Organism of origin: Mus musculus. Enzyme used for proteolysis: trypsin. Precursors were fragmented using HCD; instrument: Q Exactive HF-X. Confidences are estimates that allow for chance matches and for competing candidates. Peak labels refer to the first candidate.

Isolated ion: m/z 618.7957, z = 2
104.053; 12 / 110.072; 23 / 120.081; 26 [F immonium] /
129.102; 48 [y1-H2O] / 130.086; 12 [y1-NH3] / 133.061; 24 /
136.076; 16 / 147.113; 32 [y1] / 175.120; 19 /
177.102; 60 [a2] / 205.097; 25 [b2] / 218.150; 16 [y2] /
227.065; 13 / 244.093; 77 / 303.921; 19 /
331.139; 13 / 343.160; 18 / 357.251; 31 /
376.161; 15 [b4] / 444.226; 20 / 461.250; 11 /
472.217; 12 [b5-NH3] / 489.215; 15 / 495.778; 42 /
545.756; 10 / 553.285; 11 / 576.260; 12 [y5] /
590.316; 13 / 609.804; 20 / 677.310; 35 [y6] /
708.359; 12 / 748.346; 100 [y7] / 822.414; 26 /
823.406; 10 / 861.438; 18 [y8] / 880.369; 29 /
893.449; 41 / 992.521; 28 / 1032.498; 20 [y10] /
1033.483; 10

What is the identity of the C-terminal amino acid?
Residue: lysine (K).

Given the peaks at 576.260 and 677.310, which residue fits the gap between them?
Measured gap 101.050 versus residue mass 101.048: a match to threonine (T).

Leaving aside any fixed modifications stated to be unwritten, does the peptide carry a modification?
No modifications to list.

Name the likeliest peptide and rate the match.
GFGNIATNEDAK
Probability correct: 99%
Looks chimeric with: DQVANSAFVER (2+), giving 175.12 = y1, 244.09 = b2, 343.16 = b3, 822.41 = y7, 893.45 = y8, 992.52 = y9